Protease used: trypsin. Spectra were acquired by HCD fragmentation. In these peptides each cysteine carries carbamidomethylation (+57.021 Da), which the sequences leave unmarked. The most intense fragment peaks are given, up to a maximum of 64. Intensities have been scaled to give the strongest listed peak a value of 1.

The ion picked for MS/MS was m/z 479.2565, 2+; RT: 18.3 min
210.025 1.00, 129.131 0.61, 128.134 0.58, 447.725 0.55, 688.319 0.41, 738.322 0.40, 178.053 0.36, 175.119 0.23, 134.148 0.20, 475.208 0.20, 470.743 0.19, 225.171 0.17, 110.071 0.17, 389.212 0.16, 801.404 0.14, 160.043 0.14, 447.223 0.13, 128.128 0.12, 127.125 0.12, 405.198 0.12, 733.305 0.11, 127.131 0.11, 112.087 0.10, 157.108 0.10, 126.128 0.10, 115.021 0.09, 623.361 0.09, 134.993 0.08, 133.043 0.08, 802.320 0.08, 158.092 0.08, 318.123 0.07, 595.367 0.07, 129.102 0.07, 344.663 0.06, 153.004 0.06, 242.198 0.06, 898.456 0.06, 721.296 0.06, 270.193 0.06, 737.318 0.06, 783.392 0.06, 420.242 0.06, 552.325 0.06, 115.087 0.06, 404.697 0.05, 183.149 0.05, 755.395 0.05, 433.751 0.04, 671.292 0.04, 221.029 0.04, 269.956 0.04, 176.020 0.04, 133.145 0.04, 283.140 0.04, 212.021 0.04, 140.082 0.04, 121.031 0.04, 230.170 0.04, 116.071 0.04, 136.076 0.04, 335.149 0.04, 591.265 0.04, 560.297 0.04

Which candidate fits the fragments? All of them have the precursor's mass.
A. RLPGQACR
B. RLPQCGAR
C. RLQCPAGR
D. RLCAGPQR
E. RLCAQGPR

A. The b and y ion matches total 10 for A, 7 for B, 6 for C, 6 for D and 6 for E.

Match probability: 99%
Matched peaks:
ion	m/z
y1	175.119
y2	335.149
y5	591.265
y6	688.319
y6(2+)	344.663
y7	801.404
b2	270.193
b5	552.325
b6	623.361
b7	783.392
y1-H2O	157.108
y1-NH3	158.092
y2-NH3	318.123
y6-NH3	671.292
a2	242.198
a6	595.367
a7	755.395
prec-NH3(2+)	470.743
imm. R-NH3	112.087
imm. C(cam)	133.043